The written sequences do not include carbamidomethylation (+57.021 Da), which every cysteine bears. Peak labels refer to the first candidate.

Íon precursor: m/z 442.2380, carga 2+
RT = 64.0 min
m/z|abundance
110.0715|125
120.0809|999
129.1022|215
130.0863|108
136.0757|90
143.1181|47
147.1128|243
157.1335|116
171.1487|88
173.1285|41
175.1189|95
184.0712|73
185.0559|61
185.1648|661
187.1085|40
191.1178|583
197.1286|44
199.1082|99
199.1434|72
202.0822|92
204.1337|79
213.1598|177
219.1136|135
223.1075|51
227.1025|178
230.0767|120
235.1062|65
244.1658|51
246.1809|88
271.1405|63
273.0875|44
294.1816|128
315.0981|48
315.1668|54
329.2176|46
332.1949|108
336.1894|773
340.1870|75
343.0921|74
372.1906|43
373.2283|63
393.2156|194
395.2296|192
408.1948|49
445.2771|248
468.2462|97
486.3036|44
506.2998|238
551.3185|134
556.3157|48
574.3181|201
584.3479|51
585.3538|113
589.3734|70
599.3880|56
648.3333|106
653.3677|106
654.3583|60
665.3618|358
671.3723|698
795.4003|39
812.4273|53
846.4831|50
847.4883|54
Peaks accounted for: 147.1128 y1 +K, 294.1816 y2 +F, 395.2296 y3 +T, 551.3185 y5 +GV, 665.3618 y6 +N, 812.4273 y7 +F, 219.1136 b2 +AF, 129.1022 y1-H2O, 130.0863 y1-NH3, 648.3333 y6-NH3, 795.4003 y7-NH3, 191.1178 a2, 271.1405 int. NGV, 372.1906 int. NGVT, 120.0809 immonium F
Peptide: AFNGVTFK (99%)
Mods: none
Calculated monoisotopic mass: 882.4600 Da
Error: +1.7 ppm
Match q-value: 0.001
Neutral mass: 882.461 Da

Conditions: Protease used: trypsin. How were the ions fragmented? By HCD.